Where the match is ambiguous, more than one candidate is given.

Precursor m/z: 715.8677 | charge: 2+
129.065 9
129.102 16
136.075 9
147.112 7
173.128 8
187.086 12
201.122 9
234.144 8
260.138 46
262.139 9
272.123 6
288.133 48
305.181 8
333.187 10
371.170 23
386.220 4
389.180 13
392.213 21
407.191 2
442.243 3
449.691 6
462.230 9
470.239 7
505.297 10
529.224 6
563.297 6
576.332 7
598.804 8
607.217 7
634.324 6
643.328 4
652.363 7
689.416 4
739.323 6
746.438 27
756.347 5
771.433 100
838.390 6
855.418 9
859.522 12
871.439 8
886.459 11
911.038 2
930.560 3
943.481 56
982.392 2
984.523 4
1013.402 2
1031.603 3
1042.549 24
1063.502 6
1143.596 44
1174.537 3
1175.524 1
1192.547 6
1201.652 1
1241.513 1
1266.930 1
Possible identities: {"DPNIGC[Carbamidomethyl]VVLTGSAK": "90%"}
Molecular formula: C60H103N17O21S; Error: -1.9 ppm; Matched intensity: 7%; Cleavages seen: 3 of 13; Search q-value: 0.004; Order not shown by the fragments: D1-V8, L9-G11, S12-A13
Fragment matches: 129.102 -> y1-H2O, 147.112 -> y1, 201.122 -> y2-NH3, 305.181 -> y3, 576.332 -> y6
Probably mixed in: KHIYTNGGIETALGLALSASK/3 at m/z 715.39, with 234.144 -> y2, 392.213 -> y4, 505.297 -> y5, 689.416 -> y7, 746.438 -> y8, 859.522 -> y9, 871.439 -> b8, 930.560 -> y10, 984.523 -> b9, 1031.603 -> y11

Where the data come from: Cleaved with trypsin. Run on Orbitrap Fusion Lumos, fragmented with HCD.